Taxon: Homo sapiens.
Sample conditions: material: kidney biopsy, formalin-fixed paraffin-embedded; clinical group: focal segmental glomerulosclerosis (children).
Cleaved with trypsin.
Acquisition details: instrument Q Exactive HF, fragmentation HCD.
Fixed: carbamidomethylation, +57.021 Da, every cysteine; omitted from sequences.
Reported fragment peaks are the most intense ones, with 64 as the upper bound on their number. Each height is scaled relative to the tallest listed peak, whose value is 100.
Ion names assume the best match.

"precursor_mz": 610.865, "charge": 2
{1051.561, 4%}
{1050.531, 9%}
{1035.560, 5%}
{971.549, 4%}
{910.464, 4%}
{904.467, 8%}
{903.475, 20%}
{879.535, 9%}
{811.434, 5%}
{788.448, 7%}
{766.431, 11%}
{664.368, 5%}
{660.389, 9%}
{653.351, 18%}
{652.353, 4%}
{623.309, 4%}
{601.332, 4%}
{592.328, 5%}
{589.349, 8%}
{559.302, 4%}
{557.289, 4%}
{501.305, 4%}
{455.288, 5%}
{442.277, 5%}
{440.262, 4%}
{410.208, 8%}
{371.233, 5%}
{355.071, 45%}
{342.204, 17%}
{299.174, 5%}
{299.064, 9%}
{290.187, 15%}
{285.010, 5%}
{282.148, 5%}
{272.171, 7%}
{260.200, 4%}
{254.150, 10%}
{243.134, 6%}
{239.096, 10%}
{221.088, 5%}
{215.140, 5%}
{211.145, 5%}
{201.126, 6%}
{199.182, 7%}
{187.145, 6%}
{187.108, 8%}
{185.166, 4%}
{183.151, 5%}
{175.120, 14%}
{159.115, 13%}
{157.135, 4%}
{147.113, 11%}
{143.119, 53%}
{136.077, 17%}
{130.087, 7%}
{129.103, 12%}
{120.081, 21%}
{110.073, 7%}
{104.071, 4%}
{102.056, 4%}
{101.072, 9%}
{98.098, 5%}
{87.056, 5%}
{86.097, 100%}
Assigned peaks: 175.120: y1, 653.351: y7, 766.431: y8, 440.262: y9^2, 243.134: b2, 342.204: b3, 455.288: b4, 102.056: a1, 215.140: a2, 86.097: L/I immonium, 110.073: H immonium
Candidates:
1) [Formyl]-TLVLLGAHGVGR, probability 35%
2) another sequence or form, probability 65%
Observed mass: 1219.715 Da